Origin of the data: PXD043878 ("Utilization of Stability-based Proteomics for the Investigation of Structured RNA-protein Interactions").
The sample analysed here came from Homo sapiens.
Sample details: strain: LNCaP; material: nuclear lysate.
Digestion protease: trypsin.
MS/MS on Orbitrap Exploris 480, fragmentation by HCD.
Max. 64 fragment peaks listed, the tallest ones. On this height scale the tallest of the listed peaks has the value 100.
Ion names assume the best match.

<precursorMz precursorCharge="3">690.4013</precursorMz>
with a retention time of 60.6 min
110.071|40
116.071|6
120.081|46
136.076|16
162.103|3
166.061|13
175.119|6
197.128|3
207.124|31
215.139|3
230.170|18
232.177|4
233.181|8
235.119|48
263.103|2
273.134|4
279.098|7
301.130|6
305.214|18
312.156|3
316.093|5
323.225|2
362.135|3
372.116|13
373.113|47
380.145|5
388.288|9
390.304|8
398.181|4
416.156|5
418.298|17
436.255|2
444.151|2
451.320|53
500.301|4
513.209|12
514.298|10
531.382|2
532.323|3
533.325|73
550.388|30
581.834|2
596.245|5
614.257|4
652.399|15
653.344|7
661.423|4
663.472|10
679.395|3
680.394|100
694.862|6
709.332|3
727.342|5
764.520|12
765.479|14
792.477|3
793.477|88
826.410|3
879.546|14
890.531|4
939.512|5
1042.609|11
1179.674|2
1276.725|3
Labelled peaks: y1 +K(+304.21) (451.320), y2 +V (550.388), y3 +L (663.472), y4 +T (764.520), y5 +D (879.546), y6 +Y (1042.609), y7 +H (1179.674), y8 +P (1276.725), b1 +(+304.21)-I (418.298), b2 +D (533.325), b3 +F (680.394), b4 +L (793.477), b5 +P (890.531), b6^2 +H (514.298), b8^2 +YD (653.344), b9-H2O^2 (694.862), a1 (390.304), a3 (652.399), a4 (765.479), int TL-H2O (197.128), int PH-CO (207.124), int TL (215.139), int PH (235.119), int DF (263.103), int HY-CO (273.134), int YD (279.098), int HY (301.130), int YDT-H2O (362.135), int YDT (380.145), int PHY (398.181), int HYD (416.156), int PHYD (513.209), int PHYDT (614.257), int PHYDTL (727.342), immonium H (110.071), immonium F (120.081), immonium Y (136.076), cleaved tag (305.214)
Ranked matches:
1) (+304.21)-IDFLPHYDTLVK(+304.21) (99%)
PTMs: a TMTpro tag on the N-terminus and a TMTpro tag on K12
Calculated mass: 2068.1854 Da
Bond coverage: 11 of 11
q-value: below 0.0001